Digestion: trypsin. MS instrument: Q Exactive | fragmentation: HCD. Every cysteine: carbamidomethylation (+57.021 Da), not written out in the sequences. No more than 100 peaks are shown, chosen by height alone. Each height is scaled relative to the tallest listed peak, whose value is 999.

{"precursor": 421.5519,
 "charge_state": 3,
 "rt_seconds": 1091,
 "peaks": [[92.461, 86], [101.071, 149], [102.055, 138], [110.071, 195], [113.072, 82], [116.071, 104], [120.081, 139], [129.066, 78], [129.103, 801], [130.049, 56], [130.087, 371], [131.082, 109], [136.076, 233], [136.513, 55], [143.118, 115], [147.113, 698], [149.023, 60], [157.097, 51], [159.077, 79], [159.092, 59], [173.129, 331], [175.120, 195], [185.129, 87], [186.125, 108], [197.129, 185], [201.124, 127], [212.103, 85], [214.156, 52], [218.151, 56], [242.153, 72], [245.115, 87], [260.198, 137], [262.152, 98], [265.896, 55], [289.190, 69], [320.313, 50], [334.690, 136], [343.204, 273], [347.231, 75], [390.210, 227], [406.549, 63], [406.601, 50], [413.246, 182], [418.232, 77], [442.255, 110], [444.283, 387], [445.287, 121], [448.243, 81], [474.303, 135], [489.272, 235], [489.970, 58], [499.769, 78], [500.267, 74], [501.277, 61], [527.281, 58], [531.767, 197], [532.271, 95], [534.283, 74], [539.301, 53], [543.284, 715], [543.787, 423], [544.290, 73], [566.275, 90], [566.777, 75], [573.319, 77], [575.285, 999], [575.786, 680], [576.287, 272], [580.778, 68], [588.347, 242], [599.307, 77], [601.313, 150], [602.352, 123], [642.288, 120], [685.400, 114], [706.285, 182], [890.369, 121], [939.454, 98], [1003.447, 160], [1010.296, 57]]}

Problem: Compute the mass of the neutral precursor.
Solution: Take the m/z, subtract 1.00728, multiply what remains by 3, and you get 1261.634 Da.

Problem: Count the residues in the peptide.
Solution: The peptide has 11 residues.

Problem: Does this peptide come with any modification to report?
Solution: Yes, modified as follows: oxidation on M6.

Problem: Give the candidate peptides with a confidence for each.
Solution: LSDRAM[Oxidation]EPSLK [99%]

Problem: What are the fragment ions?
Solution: 102.055 is E immonium, 129.103 is y1-18, 130.087 is y1-17, 147.113 is y1, 173.129 is a2, 201.124 is b2, 260.198 is y2, 347.231 is y3, 444.283 is y4, 445.287 is y4 isotope, 499.769 is y9-64^2, 500.267 is y9-64^2 isotope, 531.767 is y9^2, 532.271 is y9^2 isotope, 543.284 is b5, 544.290 is b5 isotope, 566.275 is y10-18^2, 566.777 is y10-18^2 isotope, 573.319 is y5, 575.285 is y10^2, 575.786 is y10^2 isotope, 576.287 is y10^2 2nd isotope, 939.454 is b9-64, 1003.447 is b9

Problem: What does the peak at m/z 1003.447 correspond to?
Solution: That peak, m/z 1003.447, is b9: the first 9 residues (LSDRAMEPS), charge 1+.

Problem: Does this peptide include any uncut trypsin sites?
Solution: 1, located after R4.

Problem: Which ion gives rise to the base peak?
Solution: Peak m/z 575.285 -> y10^2: the last 10 residues (SDRAMEPSLK), charge 2+.

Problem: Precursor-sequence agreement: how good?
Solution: The expected m/z is 421.5518, making the error +0.2 ppm.